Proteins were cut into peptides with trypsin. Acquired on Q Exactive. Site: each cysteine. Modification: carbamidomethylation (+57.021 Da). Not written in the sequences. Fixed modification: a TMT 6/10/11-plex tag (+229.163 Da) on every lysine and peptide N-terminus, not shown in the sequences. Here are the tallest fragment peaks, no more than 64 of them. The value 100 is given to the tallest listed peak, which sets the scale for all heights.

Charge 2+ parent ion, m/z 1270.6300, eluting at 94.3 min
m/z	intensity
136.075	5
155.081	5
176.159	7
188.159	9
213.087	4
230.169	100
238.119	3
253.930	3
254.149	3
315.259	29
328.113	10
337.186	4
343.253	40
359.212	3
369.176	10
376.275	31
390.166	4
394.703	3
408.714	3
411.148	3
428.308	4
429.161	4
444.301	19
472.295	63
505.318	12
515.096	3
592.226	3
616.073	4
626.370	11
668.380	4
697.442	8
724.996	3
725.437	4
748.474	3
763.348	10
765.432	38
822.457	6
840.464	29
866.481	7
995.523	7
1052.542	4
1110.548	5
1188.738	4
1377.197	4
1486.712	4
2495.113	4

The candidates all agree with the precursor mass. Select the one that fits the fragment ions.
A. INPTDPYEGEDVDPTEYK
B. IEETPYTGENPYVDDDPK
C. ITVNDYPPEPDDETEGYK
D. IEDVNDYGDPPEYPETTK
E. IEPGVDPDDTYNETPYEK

It is E, IEPGVDPDDTYNETPYEK. Matched b and y ions by option: 4 for A, 3 for B, 3 for C, 3 for D and 12 for E.

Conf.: 0.99
Labelled peaks: immonium Y at 136.075; int PG at 155.081; int DP at 213.087; whole tag at 230.169; int PGV at 254.149; a1 at 315.259; int DPD at 328.113; b1 at 343.253; int PGVD at 369.176; y1 at 376.275; int PYE at 390.166; int PDDT at 429.161; a2 at 444.301; b2 at 472.295; y2 at 505.318; int PDDTY at 592.226; b4 at 626.370; y3 at 668.380; a5 at 697.442; b5 at 725.437; y4 at 765.432; b6-H2O at 822.457; b6 at 840.464; y5 at 866.481; y6 at 995.523; b8 at 1052.542